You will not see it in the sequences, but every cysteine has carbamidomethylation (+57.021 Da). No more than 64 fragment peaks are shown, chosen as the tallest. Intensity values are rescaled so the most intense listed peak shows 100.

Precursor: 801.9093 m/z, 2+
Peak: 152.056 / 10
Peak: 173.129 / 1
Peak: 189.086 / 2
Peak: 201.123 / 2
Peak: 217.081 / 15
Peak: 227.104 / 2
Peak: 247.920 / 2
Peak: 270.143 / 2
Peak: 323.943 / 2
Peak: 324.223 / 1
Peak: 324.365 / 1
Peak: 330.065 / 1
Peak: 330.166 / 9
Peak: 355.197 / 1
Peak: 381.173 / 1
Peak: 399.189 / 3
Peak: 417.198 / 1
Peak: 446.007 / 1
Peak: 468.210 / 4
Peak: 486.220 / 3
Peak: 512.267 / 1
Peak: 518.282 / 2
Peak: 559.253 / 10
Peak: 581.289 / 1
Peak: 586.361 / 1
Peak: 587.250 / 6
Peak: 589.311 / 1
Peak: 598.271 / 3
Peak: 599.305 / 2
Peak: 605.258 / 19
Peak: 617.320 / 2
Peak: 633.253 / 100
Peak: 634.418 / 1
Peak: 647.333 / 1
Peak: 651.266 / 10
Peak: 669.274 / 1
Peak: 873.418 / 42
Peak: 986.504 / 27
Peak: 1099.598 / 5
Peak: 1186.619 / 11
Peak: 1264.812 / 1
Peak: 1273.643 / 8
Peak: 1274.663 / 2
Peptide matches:
* TDLSSILPEELEEK (confidence 0.99)
Modifications: none | Chemical formula: C69H115N15O28 | Theoretical neutral mass: 1601.8036 Da | Error: +0.3 ppm | Protein match: Nop domain-containing protein (nol-58, O45012) | Species: Caenorhabditis elegans | Precursor neutral mass: 1601.804 Da | Specificity: one end was not made by the enzyme
Fragment matches:
mz,ion
173.13,internal-LS-CO
189.09,a2
201.12,internal-LS
217.08,b2
227.10,internal-PE
330.17,b3
399.19,b4-H2O
417.20,b4
486.22,b5-H2O
518.28,y4
598.27,internal-PEELE
599.31,b6-H2O
873.42,y7
986.50,y8
1099.60,y9
1186.62,y10
1273.64,y11

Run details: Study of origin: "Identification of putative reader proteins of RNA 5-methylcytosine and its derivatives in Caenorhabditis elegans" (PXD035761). Sample origin: Caenorhabditis elegans. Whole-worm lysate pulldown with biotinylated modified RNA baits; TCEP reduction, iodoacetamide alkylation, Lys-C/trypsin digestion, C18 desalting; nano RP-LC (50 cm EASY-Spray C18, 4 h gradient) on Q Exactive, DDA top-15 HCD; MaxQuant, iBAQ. Conditions of this sample: material: whole worm lysate, RNA bait pulldown; time: gravid adult; medium: NGM plates with E. coli HB101. Enzyme: trypsin. Acquired on Q Exactive. Multiply charged fragments may be listed at their singly charged m/z, since the data were charge-deconvoluted.